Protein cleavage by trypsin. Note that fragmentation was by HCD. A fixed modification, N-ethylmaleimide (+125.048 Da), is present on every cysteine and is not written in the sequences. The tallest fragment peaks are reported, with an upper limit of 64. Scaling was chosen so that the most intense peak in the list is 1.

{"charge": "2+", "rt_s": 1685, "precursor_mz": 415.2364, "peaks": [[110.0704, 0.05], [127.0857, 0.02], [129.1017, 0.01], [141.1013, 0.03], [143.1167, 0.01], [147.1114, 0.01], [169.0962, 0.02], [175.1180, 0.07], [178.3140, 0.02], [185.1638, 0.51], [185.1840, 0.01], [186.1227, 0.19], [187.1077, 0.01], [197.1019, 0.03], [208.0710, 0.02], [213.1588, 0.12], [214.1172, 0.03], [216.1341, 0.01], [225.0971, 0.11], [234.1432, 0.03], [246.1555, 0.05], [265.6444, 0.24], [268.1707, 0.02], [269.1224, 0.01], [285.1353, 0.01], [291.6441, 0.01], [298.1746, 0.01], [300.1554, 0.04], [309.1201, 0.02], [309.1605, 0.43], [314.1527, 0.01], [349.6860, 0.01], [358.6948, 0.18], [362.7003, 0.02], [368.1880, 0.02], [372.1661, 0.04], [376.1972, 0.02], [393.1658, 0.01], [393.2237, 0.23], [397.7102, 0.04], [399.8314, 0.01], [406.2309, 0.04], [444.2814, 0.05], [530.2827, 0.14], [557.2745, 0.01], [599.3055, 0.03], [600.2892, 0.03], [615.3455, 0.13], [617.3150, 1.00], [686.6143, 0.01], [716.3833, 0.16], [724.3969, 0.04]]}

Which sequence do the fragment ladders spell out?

The precursor ion (m/z 415.2364, charge 2+) has a neutral mass of 828.458 Da.

y ladder, starting at 19.018 for water plus a proton, read from the C-terminus:
y1 175.1180: +156.1002 = R
y2 246.1555: +71.0375 = A
y3 393.2237: +147.0682 = F
y4 530.2827: +137.0590 = H
y5 617.3150: +87.0323 = S
y6 716.3833: +99.0683 = V
The whole peptide (MH+) lies 113.08 above the last y ion, matching L/I

The peptide assignment is LVSHFAR, for which the calculated mass is 828.461 Da. Note that the steps do not separate L from I.

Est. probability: 99%
Identified fragments: y1 175.12, y2 246.16, y3 393.22, y4 530.28, y4^2+ 265.64, y5 617.32, y5^2+ 309.16, y6 716.38, y6^2+ 358.69, b2 213.16, y3-NH3 376.20, y5-H2O 599.31, y5-NH3 600.29, y5-H2O^2+ 300.16, y6-H2O^2+ 349.69, a2 185.16, p-H2O^2+ 406.23, int(VS-H2O) 169.10, int(VS) 187.11, int(SH-CO) 197.10, int(SH) 225.10, int(HF) 285.14, int(SHF) 372.17, immonium H 110.07